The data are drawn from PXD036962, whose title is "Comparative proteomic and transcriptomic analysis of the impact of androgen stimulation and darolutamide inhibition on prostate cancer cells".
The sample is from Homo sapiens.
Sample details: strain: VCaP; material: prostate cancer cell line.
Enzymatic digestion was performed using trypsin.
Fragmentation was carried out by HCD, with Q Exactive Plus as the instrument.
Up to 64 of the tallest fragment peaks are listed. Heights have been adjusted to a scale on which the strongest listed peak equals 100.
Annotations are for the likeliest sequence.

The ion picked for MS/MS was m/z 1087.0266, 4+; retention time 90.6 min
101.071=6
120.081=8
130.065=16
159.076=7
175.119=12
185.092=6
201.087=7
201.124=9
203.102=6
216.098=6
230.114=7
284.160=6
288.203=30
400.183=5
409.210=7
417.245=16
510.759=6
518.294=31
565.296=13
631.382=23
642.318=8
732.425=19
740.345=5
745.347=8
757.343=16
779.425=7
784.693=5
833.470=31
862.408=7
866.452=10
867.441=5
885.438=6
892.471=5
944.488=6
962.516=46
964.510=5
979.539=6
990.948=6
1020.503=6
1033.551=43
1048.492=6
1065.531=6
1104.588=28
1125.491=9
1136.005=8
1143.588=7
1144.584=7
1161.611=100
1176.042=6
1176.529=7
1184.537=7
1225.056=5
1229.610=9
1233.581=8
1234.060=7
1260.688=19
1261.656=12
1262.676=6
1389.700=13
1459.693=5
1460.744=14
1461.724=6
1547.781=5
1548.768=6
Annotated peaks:
y1 +R 175.119
y2 +L 288.203
y3 +E 417.245
y4 +T 518.294
y5 +L 631.382
y6 +T 732.425
y7 +T 833.470
y8 +E 962.516
y9 +A 1033.551
y10 +A 1104.588
y11 +G 1161.611
y12 +V 1260.688
y13 +E 1389.700
y14 +A 1460.744
y15 +S 1547.781
b5 642.318
b6 +D 757.343
b7 +K 885.438
b8 +Y 1048.492
b15^2 990.948
y8-18 944.488
y11-18 1143.588
y11-17 1144.584
b7-18 867.441
b19-18^2 1176.042
b19-17^2 1176.529
a8 1020.503
internal SA 159.076
internal TT-18 185.092
internal AE 201.087
internal TV 201.124
internal TT 203.102
internal SQ 216.098
internal TQ 230.114
Imm-Q 101.071
Rank 1: NREELDKYW(+31.99)SQQIEESTTVVTTQSAEVGAAETTLTELR
Reliability: moderate